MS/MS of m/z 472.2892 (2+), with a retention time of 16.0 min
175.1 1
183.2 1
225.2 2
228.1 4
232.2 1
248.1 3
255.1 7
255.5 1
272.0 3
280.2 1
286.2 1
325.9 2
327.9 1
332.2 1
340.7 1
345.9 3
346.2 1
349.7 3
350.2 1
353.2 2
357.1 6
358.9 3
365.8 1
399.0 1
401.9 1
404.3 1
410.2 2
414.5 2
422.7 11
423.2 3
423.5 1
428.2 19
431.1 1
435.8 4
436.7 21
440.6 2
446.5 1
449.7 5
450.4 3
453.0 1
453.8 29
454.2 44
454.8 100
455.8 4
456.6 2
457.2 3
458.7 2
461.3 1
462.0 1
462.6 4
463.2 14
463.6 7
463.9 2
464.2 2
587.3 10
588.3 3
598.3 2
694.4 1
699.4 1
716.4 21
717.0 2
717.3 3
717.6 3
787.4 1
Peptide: VKEIKNGR
Est. probability: 50%
Alternative assignments: VKELKNGR [50%]
Precursor neutral mass: 942.564 Da
Fragment ions (best match):
- 716.4: y6
- 463.2: precursor-H2O++
- 422.7: y7++
- 587.3: y5
- 357.1: b3
- 228.1: b2
- 588.3: y5 isotope
- 358.9: y6++
- 457.2: y4-NH3
- 598.3: b5

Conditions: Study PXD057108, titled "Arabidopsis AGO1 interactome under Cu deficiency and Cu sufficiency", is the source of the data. Taxon: Arabidopsis thaliana. The sample: strain: Col-0; material: seedlings; time: 12 days growth; extract: Strep-Tactin affinity purification of TST-AGO1 complexes. Digested with trypsin. Fragmentation by CID; spectra measured on Orbitrap Fusion. Fragments were measured at unit resolution, so match them within 0.5 m/z.